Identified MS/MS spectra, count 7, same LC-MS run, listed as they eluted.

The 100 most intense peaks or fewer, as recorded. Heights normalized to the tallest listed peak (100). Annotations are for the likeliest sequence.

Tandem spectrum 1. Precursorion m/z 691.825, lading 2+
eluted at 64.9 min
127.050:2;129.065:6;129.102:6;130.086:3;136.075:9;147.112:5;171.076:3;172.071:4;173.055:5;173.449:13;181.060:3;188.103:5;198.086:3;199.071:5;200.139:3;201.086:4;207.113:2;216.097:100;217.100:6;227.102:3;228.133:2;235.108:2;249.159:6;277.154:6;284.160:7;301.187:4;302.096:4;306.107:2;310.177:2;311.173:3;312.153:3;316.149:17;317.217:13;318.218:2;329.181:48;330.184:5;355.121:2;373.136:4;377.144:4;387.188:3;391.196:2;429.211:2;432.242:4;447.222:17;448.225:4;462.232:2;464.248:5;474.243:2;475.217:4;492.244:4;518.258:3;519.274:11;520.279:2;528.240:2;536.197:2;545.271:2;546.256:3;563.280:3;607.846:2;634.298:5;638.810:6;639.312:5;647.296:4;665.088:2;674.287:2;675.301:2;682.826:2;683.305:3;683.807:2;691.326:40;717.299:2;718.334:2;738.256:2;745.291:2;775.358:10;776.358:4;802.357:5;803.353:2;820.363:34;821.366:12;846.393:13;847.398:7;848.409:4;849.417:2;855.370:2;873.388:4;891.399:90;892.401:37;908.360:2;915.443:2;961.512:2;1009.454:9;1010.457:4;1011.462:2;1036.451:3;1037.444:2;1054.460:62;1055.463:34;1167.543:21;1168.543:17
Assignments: [(129.102, "y1-H2O+"), (130.086, "y1-NH3+"), (136.075, "imm Y"), (147.112, "y1+"), (188.103, "a2+"), (198.086, "b2-H2O+"), (199.071, "b2-NH3+"), (200.139, "internal NL-CO"), (201.086, "internal AE"), (207.113, "internal YA-CO"), (216.097, "b2+"), (217.100, "b2+ iso1"), (228.133, "internal NL"), (235.108, "internal YA"), (249.159, "internal LY-CO"), (277.154, "internal LY"), (301.187, "a3+"), (311.173, "b3-H2O+"), (312.153, "b3-NH3+"), (317.217, "y3+"), (318.218, "y3+ iso1"), (329.181, "b3+"), (330.184, "b3+ iso1"), (391.196, "internal NLY"), (432.242, "y4+"), (462.232, "internal NLYA"), (464.248, "a4+"), (475.217, "b4-NH3+"), (492.244, "b4+"), (519.274, "y5+"), (520.279, "y5+ iso1"), (545.271, "b5-H2O+"), (546.256, "b5-NH3+"), (563.280, "b5+"), (634.298, "y6+"), (675.301, "b6-NH3+"), (683.305, "parent-NH3++"), (683.807, "parent-NH3++ iso1"), (802.357, "y8-H2O+"), (820.363, "y8+"), (821.366, "y8+ iso1"), (873.388, "y9-H2O+"), (891.399, "y9+"), (892.401, "y9+ iso1"), (1036.451, "y10-H2O+"), (1054.460, "y10+"), (1055.463, "y10+ iso1"), (1167.543, "y11+"), (1168.543, "y11+ iso1")]
Assignment: TNLYAEGDSDGIK 0.99
Modified residues: none
Order taken from the database: T1-N2, E6-G7, G11-I12
Probably co-isolated: GDEAYAGASSYYK, 2+, precursor 691.30. Ions: b2+ 173.055, b3+ 302.096, y2+ 310.177, b4+ 373.136, b5+ 536.197, y5+ 647.296, y6+ 718.334, y7+ 775.358, y8+ 846.393, y9+ 1009.454

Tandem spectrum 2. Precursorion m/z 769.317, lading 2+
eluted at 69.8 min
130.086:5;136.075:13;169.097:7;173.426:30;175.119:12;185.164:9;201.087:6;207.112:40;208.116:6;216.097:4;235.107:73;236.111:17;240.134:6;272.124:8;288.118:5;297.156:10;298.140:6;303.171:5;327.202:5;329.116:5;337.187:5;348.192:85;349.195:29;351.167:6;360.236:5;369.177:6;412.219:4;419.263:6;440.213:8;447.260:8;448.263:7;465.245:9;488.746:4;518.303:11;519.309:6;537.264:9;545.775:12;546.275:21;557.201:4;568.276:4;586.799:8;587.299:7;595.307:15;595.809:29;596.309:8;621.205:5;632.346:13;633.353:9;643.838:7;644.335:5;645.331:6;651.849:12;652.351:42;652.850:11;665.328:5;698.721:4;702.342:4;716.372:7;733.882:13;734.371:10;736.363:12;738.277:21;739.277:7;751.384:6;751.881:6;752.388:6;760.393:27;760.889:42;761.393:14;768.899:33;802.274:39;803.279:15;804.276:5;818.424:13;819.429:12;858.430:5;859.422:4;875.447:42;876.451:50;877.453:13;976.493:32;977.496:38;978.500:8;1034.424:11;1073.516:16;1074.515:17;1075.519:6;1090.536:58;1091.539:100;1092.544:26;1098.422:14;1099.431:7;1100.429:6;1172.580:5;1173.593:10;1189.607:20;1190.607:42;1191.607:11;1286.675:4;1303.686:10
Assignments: [(136.075, "imm Y"), (201.087, "b2+"), (272.124, "b3+"), (329.116, "y2+"), (351.167, "b4-H2O+"), (369.177, "b4+"), (412.219, "a5+"), (440.213, "b5+"), (537.264, "b6+"), (665.328, "b8+"), (736.363, "b9+"), (738.277, "y7-CH4SO+"), (739.277, "y7-CH4SO+ iso1"), (802.274, "y7+"), (803.279, "y7+ iso1"), (804.276, "y7+ iso2"), (1034.424, "y11-CH4SO+"), (1098.422, "y11+"), (1099.431, "y11+ iso1"), (1100.429, "y11+ iso2")]
Assignment: EAAPAPAGAPDM[Oxidation]GGM[Oxidation]Y 0.90
Modified residues: oxidation on M12 and oxidation on M15
Protein's organism: [Clostridium] asparagiforme
Order taken from the database: E1-A2, A7-G8, P10-G14, M15-Y16
Probably co-isolated: AYLVNTGWNGTGKR, 2+, precursor 768.90. Ions: y1+ 175.119, b2+ 235.107, b3+ 348.192, y3+ 360.236, b4+ 447.260, y5+ 518.303, y6+ 632.346, y7+ 818.424, y8+ 875.447, y9+ 976.493, y10+ 1090.536, y11+ 1189.607

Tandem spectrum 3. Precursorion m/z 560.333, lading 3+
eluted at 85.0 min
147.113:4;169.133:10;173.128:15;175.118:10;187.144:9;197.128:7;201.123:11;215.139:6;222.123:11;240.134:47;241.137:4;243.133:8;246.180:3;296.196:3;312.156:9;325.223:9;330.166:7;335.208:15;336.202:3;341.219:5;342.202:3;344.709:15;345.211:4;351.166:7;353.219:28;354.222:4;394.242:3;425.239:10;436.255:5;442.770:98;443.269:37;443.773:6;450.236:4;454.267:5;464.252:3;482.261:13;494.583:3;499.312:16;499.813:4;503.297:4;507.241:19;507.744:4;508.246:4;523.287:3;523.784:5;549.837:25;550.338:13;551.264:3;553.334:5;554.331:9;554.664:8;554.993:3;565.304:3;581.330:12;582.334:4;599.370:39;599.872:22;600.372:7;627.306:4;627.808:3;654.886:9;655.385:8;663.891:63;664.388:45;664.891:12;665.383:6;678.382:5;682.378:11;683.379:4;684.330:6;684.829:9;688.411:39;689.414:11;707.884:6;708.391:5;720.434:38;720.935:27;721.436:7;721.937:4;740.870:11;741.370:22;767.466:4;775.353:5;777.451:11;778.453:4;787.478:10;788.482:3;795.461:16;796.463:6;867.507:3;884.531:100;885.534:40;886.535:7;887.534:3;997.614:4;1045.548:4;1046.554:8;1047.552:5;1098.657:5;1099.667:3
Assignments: [(169.133, "internal PV-CO"), (173.128, "internal VT-CO"), (175.118, "y1+"), (187.144, "internal TI-CO"), (197.128, "internal PV"), (201.123, "internal VT"), (215.139, "internal TI"), (222.123, "b2-H2O+"), (240.134, "b2+"), (241.137, "b2+ iso1"), (243.133, "internal IE"), (312.156, "internal EVT-H2O"), (325.223, "a3+"), (330.166, "internal EVT"), (335.208, "b3-H2O+"), (342.202, "internal IEV"), (344.709, "y6++"), (345.211, "y6++ iso1"), (353.219, "b3+"), (354.222, "b3+ iso1"), (394.242, "y7++"), (442.770, "y8++"), (443.269, "y8++ iso1"), (443.773, "y8++ iso2"), (454.267, "a4+"), (464.252, "b4-H2O+"), (482.261, "b4+"), (499.312, "y9++"), (499.813, "y9++ iso1"), (503.297, "y4+"), (549.837, "y10++"), (550.338, "y10++ iso1"), (553.334, "a5+"), (554.331, "parent-H2O+++"), (554.664, "parent-H2O+++ iso1"), (554.993, "parent-H2O+++ iso2"), (581.330, "b5+"), (582.334, "b5+ iso1"), (599.370, "y11++"), (599.872, "y11++ iso1"), (600.372, "y11++ iso2"), (654.886, "y12-H2O++"), (655.385, "y12-H2O++ iso1"), (663.891, "y12++"), (664.388, "y12++ iso1"), (664.891, "y12++ iso2"), (682.378, "b6+"), (683.379, "b6+ iso1"), (688.411, "y6+"), (689.414, "y6+ iso1"), (720.434, "y13++"), (720.935, "y13++ iso1"), (721.436, "y13++ iso2"), (721.937, "y13++ iso3"), (767.466, "a7+"), (777.451, "b7-H2O+"), (778.453, "b7-H2O+ iso1"), (787.478, "y7+"), (788.482, "y7+ iso1"), (795.461, "b7+"), (796.463, "b7+ iso1"), (867.507, "y8-NH3+"), (884.531, "y8+"), (885.534, "y8+ iso1"), (886.535, "y8+ iso2"), (887.534, "y8+ iso3"), (997.614, "y9+"), (1098.657, "y10+"), (1099.667, "y10+ iso1")]
Assignment: [Gln->pyro-Glu]-QKIEVTIPVKGNTIR 0.99
Modified residues: cyclisation to pyroglutamate on the N-terminus
Order taken from the database: Q1-K2, K10-G11, N12-I14

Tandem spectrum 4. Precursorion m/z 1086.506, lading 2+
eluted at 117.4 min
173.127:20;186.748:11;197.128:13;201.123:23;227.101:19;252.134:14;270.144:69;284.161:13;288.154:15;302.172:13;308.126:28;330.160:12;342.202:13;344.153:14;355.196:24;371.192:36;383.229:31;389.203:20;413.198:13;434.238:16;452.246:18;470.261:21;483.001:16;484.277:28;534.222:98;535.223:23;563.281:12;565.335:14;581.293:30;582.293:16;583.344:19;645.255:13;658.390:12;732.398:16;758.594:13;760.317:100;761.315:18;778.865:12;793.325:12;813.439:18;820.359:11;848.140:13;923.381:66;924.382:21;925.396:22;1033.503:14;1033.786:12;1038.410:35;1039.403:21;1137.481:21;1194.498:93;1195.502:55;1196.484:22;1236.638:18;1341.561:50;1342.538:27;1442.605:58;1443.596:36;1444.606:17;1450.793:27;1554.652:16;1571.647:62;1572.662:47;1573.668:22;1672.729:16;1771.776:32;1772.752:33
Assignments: [(173.127, "a2+"), (201.123, "b2+"), (227.101, "internal PE"), (270.144, "b3-H2O+"), (284.161, "internal SIT-H2O"), (288.154, "b3+"), (302.172, "internal SIT"), (308.126, "y2+"), (355.196, "internal PEK"), (383.229, "b4-H2O+"), (389.203, "internal SSIT"), (484.277, "b5-H2O+"), (534.222, "y4+"), (535.223, "y4+ iso1"), (581.293, "internal PEPEK"), (582.293, "internal PEPEK iso1"), (583.344, "b6-H2O+"), (645.255, "y5-H2O+"), (760.317, "y6+"), (761.315, "y6+ iso1"), (813.439, "b8-H2O+"), (923.381, "y7+"), (924.382, "y7+ iso1"), (1038.410, "y8+"), (1137.481, "y9+"), (1194.498, "y10+"), (1195.502, "y10+ iso1"), (1341.561, "y11+"), (1442.605, "y12+"), (1443.596, "y12+ iso1"), (1444.606, "y12+ iso2"), (1554.652, "y13-NH3+"), (1571.647, "y13+"), (1572.662, "y13+ iso1"), (1573.668, "y13+ iso2"), (1771.776, "y15+")]
Assignment: ISSITVETFGVDYPEPEKC[+58.0055] 0.90
Protein's organism: [Clostridium] asparagiforme

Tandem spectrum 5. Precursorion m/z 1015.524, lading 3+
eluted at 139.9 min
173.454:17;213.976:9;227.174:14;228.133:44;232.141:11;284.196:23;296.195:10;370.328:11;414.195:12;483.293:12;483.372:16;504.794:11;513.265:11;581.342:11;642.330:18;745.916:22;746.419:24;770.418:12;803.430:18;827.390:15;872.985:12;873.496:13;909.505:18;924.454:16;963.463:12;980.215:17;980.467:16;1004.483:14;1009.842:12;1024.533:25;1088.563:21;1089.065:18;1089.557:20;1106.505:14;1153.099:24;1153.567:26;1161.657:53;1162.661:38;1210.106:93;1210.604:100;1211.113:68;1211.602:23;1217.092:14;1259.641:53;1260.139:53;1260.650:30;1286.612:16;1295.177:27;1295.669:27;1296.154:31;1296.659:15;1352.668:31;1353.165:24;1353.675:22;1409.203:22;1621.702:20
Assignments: [(228.133, "b2+"), (414.195, "internal NLDA"), (745.916, "y13++"), (746.419, "y13++ iso1"), (803.430, "y14++"), (909.505, "y16++"), (980.467, "b9-H2O+"), (1009.842, "parent-NH3+++"), (1088.563, "y19++"), (1089.065, "y19++ iso1"), (1210.106, "y21++"), (1210.604, "y21++ iso1"), (1211.113, "y21++ iso2"), (1259.641, "y22++"), (1260.139, "y22++ iso1"), (1260.650, "y22++ iso2"), (1352.668, "y24++"), (1353.165, "y24++ iso1"), (1353.675, "y24++ iso2"), (1409.203, "y25++")]
Assignment: LNLDAVNEENDLVDSGLRYDLTLPLSR 0.90
Modified residues: none
Protein's organism: [Clostridium] asparagiforme
Order taken from the database: L1-N2, D4-A5, N7-E8, E9-D11, L12-V13, S15-R27

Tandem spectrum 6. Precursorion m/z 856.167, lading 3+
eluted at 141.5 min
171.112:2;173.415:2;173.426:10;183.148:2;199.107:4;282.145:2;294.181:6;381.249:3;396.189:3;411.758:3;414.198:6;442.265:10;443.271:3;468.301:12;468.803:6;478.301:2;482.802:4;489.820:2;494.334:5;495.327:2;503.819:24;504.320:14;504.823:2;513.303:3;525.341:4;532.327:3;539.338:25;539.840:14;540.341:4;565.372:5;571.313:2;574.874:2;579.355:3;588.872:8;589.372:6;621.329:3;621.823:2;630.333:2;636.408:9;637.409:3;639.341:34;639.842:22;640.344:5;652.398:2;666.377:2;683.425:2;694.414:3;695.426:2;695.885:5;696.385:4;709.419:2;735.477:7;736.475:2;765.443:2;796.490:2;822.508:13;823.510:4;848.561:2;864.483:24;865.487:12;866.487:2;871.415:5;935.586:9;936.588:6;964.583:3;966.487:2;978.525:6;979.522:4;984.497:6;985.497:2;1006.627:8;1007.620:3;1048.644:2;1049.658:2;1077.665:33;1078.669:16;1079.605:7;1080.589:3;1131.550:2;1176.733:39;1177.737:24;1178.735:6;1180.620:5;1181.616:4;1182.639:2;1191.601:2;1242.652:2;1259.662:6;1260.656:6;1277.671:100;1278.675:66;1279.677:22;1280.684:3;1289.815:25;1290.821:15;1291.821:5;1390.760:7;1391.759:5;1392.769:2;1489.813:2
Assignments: [(171.112, "internal IG"), (199.107, "internal PT"), (294.181, "y2+"), (381.249, "internal PIGL"), (411.758, "b8++"), (414.198, "internal PTTN"), (442.265, "b4+"), (443.271, "b4+ iso1"), (468.301, "b9++"), (468.803, "b9++ iso1"), (478.301, "y4+"), (494.334, "internal PIGLI"), (503.819, "b10++"), (504.320, "b10++ iso1"), (504.823, "b10++ iso2"), (539.338, "b11++"), (539.840, "b11++ iso1"), (540.341, "b11++ iso2"), (565.372, "internal PIGLIA"), (571.313, "internal PTSTAI"), (579.355, "y5+"), (588.872, "b12++"), (589.372, "b12++ iso1"), (630.333, "y12-H2O++"), (636.408, "b13-H2O++"), (639.341, "y12++"), (639.842, "y12++ iso1"), (640.344, "y12++ iso2"), (652.398, "b6+"), (666.377, "y6+"), (695.885, "y13++"), (696.385, "y13++ iso1"), (709.419, "b7+"), (822.508, "b8+"), (823.510, "b8+ iso1"), (864.483, "y8+"), (865.487, "y8+ iso1"), (866.487, "y8+ iso2"), (935.586, "b9+"), (936.588, "b9+ iso1"), (978.525, "y9+"), (979.522, "y9+ iso1"), (1006.627, "b10+"), (1077.665, "b11+"), (1078.669, "b11+ iso1"), (1176.733, "b12+"), (1177.737, "b12+ iso1"), (1178.735, "b12+ iso2"), (1180.620, "y11+"), (1181.616, "y11+ iso1"), (1259.662, "y12-H2O+"), (1260.656, "y12-H2O+ iso1"), (1277.671, "y12+"), (1278.675, "y12+ iso1"), (1279.677, "y12+ iso2"), (1280.684, "y12+ iso3"), (1289.815, "b13+"), (1290.821, "b13+ iso1"), (1291.821, "b13+ iso2"), (1390.760, "y13+"), (1391.759, "y13+ iso1"), (1392.769, "y13+ iso2"), (1489.813, "y14+")]
Assignment: KIAEPIGLIAAVIPTTNPTSTAIFK 0.99
Modified residues: none
Order taken from the database: K1-E4, P5-I6, P18-T19, A22-I23, F24-K25

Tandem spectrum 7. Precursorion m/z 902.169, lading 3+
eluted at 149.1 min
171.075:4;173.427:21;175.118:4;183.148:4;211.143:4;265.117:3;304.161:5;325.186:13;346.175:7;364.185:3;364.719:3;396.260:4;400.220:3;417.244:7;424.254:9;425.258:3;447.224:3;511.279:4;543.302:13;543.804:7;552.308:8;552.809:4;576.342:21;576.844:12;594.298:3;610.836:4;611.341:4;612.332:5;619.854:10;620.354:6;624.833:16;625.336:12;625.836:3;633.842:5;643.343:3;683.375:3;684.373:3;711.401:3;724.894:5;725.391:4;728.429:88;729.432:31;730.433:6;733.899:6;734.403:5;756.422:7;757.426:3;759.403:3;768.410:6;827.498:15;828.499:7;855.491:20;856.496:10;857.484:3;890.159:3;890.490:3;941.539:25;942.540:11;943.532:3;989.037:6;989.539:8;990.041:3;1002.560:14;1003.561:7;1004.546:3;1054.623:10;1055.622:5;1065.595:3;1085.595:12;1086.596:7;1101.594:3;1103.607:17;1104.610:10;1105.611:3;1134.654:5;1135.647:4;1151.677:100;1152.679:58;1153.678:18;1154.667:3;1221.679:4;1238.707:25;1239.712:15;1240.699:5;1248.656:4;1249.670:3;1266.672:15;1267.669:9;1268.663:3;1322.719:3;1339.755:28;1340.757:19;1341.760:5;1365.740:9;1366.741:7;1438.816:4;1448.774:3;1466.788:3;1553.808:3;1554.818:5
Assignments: [(175.118, "y1+"), (183.148, "internal PL-CO"), (211.143, "internal PL"), (265.117, "internal TY"), (304.161, "y2+"), (325.186, "internal PLN"), (346.175, "internal TYV-H2O"), (364.185, "internal TYV"), (364.719, "y6++"), (400.220, "b5+"), (417.244, "y3+"), (424.254, "internal PLNV"), (425.258, "internal PLNV iso1"), (543.302, "b11-H2O++"), (543.804, "b11-H2O++ iso1"), (552.308, "b11++"), (552.809, "b11++ iso1"), (576.342, "y10++"), (576.844, "y10++ iso1"), (611.341, "y11-NH3++"), (619.854, "y11++"), (620.354, "y11++ iso1"), (624.833, "b12-H2O++"), (625.336, "b12-H2O++ iso1"), (625.836, "b12-H2O++ iso2"), (633.842, "b12++"), (643.343, "b7+"), (683.375, "b13++"), (711.401, "y6-NH3+"), (724.894, "b14-H2O++"), (725.391, "b14-H2O++ iso1"), (728.429, "y6+"), (729.432, "y6+ iso1"), (730.433, "y6+ iso2"), (733.899, "b14++"), (734.403, "b14++ iso1"), (756.422, "b8+"), (757.426, "b8+ iso1"), (768.410, "b15-H2O++"), (827.498, "y7+"), (828.499, "y7+ iso1"), (855.491, "b9+"), (856.496, "b9+ iso1"), (941.539, "y8+"), (942.540, "y8+ iso1"), (989.037, "b19++"), (989.539, "b19++ iso1"), (990.041, "b19++ iso2"), (1002.560, "b10+"), (1003.561, "b10+ iso1"), (1054.623, "y9+"), (1055.622, "y9+ iso1"), (1085.595, "b11-H2O+"), (1086.596, "b11-H2O+ iso1"), (1103.607, "b11+"), (1104.610, "b11+ iso1"), (1105.611, "b11+ iso2"), (1134.654, "y10-NH3+"), (1135.647, "y10-NH3+ iso1"), (1151.677, "y10+"), (1152.679, "y10+ iso1"), (1153.678, "y10+ iso2"), (1221.679, "y11-NH3+"), (1238.707, "y11+"), (1239.712, "y11+ iso1"), (1248.656, "b12-H2O+"), (1249.670, "b12-H2O+ iso1"), (1266.672, "b12+"), (1267.669, "b12+ iso1"), (1268.663, "b12+ iso2"), (1322.719, "y12-NH3+"), (1339.755, "y12+"), (1340.757, "y12+ iso1"), (1341.760, "y12+ iso2"), (1365.740, "b13+"), (1366.741, "b13+ iso1"), (1438.816, "y13+"), (1448.774, "b14-H2O+"), (1466.788, "b14+"), (1553.808, "b15+"), (1554.818, "b15+ iso1")]
Assignment: AASGLDKLVFTYVTSPLNVPTIIER 0.99
Modified residues: none
Protein's organism: [Clostridium] asparagiforme
Order taken from the database: A1-L5, D6-K7, P20-I22

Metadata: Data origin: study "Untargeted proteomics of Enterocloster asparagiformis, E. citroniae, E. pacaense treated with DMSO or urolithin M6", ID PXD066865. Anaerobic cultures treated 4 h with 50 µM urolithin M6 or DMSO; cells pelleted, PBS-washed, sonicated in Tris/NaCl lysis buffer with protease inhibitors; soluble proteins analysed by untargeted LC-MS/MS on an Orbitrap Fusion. Proteolysis: trypsin. The measurements were made on Orbitrap Fusion.